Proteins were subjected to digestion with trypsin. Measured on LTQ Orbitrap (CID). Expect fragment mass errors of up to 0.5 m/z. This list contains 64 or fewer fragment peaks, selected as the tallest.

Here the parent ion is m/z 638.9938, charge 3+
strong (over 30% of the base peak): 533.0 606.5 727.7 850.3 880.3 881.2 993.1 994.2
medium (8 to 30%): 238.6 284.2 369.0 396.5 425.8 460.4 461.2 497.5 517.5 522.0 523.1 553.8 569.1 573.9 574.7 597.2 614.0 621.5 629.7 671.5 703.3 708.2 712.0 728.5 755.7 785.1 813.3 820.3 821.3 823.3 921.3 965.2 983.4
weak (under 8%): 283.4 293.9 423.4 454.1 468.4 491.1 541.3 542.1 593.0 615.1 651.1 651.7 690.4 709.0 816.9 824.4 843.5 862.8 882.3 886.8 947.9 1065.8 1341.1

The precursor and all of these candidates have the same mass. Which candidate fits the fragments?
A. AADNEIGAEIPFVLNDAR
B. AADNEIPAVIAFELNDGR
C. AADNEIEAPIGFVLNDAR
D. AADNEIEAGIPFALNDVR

Selected: B, AADNEIPAVIAFELNDGR.

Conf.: 0.99
Fragment assignments:
m/z 727.7: b14++
m/z 606.5: b12++
m/z 994.2: b10
m/z 850.3: y7
m/z 533.0: b11++
m/z 461.2: y4 or y8++
m/z 614.0: b6
m/z 708.2: y13++
m/z 497.5: b10++
m/z 671.5: b13++
m/z 703.3: y6
m/z 425.8: y7++
m/z 921.3: y8
m/z 597.2: b6-NH3
m/z 820.3: y15-H2O++
m/z 785.1: b15++
m/z 886.8: y16++
m/z 651.7: y12++
m/z 615.1: b6 13C